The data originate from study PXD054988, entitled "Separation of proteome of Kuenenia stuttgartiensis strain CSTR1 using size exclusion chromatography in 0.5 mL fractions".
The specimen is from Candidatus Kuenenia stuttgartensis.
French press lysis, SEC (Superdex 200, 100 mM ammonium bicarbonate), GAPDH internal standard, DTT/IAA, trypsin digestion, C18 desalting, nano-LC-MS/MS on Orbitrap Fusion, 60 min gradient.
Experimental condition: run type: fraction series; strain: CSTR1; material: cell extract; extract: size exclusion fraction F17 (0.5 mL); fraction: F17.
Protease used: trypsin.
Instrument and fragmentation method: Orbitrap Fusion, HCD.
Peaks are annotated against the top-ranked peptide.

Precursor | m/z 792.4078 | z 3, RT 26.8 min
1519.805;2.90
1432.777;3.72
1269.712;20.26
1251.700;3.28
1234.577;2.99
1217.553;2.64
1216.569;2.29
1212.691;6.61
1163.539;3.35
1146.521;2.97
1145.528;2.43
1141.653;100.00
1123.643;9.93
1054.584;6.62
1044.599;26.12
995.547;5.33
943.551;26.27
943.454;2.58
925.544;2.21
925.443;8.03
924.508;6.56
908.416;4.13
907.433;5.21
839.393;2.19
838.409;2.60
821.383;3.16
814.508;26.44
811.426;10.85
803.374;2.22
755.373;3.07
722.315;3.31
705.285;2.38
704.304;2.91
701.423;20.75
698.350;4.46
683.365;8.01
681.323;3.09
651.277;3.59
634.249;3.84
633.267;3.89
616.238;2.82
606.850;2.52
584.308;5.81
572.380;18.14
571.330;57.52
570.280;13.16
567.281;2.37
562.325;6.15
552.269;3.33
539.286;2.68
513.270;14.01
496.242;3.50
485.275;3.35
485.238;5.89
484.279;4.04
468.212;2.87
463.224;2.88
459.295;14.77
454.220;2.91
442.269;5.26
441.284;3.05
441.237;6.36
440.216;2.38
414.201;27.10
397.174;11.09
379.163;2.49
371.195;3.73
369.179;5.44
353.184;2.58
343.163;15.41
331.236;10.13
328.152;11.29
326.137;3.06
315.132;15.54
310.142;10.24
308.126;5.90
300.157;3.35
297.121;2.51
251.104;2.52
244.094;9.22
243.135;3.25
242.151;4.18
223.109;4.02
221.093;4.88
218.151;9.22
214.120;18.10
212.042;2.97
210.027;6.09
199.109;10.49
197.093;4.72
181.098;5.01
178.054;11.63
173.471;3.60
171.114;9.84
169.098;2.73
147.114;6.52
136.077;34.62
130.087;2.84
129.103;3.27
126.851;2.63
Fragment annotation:
  147.11 y1+ +K
  218.15 y2+ +A
  331.24 y3+ +L
  459.30 y4+ +Q
  572.38 y5+ +I
  701.42 y6+ +E
  814.51 y7+ +L
  943.55 y8+ +E
  1044.60 y9+ +T
  1141.65 y10+ +P
  571.33 y10++
  1212.69 y11+ +A
  606.85 y11++
  1269.71 y12+ +G
  1432.78 y13+ +Y
  1519.81 y14+ +S
  214.12 b2+ +VN
  343.16 b3+ +E
  414.20 b4+ +A
  513.27 b5+ +V
  584.31 b6+ +A
  698.35 b7+ +N
  755.37 b8+ +G
  943.45 b10+ +TS
  1163.54 b12+ +YG
  1234.58 b13+ +A
  129.10 y1-H2O+
  130.09 y1-NH3+
  441.28 y4-H2O+
  442.27 y4-NH3+
  925.54 y8-H2O+
  1123.64 y10-H2O+
  562.33 y10-H2O++
  1251.70 y12-H2O+
  197.09 b2-NH3+
  326.14 b3-NH3+
  397.17 b4-NH3+
  496.24 b5-NH3+
  567.28 b6-NH3+
  681.32 b7-NH3+
  838.41 b9-H2O+
  839.39 b9-NH3+
  925.44 b10-H2O+
  1145.53 b12-H2O+
  1146.52 b12-NH3+
  1216.57 b13-H2O+
  1217.55 b13-NH3+
  485.28 a5+
  169.10 internal AP
  171.11 internal AV
  181.10 internal PT-H2O
  199.11 internal PT
  221.09 internal YG
  223.11 internal SY-CO
  242.15 internal IQ
  243.14 internal EL
  244.09 internal NE
  251.10 internal SY
  297.12 internal NEA-H2O
  300.16 internal EAV
  308.13 internal SYG
  310.14 internal PTE-H2O
  315.13 internal NEA
  328.15 internal PTE
  353.18 internal EIQ-H2O
  371.20 internal EIQ
  379.16 internal SYGA
  441.24 internal PTEL
  484.28 internal LEIQ
  570.28 internal PTELE
  683.37 internal PTELEI
  136.08 imm Y
Best hit: VNEAVANGTSYGAPTELEIQLAK (confident)
Formula: C103H167N27O37
Mass error: -0.0 ppm
Explained intensity: 85%
Species: Kuenenia stuttgartiensis
Observed mass: 2374.202 Da